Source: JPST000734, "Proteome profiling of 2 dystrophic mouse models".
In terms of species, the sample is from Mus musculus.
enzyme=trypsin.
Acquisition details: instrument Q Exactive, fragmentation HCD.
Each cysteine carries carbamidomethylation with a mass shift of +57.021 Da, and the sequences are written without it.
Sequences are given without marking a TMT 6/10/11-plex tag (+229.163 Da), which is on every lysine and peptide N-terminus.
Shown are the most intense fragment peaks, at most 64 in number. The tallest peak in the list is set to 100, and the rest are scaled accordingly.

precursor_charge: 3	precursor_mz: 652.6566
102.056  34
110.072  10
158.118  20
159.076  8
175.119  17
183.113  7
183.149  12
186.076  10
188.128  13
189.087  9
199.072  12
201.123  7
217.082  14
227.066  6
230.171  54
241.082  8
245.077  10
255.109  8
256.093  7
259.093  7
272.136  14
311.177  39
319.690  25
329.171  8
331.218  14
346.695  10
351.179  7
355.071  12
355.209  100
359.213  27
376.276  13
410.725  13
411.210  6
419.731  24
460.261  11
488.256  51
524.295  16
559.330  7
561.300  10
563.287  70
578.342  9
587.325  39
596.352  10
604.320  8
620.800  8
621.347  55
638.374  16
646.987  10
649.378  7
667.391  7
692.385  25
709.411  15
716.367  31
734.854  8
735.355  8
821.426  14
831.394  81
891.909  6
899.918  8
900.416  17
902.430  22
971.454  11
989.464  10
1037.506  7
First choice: unassigned
Neutral mass: 1954.948 Da